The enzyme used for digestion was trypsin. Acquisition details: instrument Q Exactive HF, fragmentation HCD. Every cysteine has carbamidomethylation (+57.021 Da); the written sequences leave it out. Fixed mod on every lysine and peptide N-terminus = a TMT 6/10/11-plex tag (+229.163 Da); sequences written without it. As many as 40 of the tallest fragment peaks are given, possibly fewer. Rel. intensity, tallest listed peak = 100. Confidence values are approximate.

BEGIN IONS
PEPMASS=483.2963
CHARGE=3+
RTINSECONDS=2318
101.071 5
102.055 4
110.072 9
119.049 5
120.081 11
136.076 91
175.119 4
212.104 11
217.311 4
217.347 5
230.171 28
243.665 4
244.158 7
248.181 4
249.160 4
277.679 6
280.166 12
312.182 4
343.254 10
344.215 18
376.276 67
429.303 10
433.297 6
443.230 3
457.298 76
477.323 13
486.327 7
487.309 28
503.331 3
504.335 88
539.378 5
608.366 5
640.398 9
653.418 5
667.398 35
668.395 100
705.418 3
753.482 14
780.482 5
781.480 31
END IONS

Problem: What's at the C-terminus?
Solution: K, lysine.

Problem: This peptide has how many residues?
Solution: Residue count: 8.

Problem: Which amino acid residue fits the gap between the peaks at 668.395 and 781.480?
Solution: Gap of 113.085 observed, consistent with residue mass 113.084 for leucine or isoleucine (L/I).

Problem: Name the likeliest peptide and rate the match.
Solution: NLPNLYQK
How sure: 99%

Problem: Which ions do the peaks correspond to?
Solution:
Imm-Q 101.07
Imm-Y 136.08
internal PN 212.10
intact tag 230.17
y2-NH3++ 244.16
b1 344.22
y1 376.28
a2 429.30
b2 457.30
y2-H2O 486.33
y2-NH3 487.31
y2 504.34
a4 640.40
y3 667.40
b4 668.40
a5 753.48
y4 780.48
b5 781.48

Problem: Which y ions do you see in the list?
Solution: y1, y2, y3 and y4.

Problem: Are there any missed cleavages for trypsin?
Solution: The peptide contains none.

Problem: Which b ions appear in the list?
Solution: b1, b2, b4 and b5.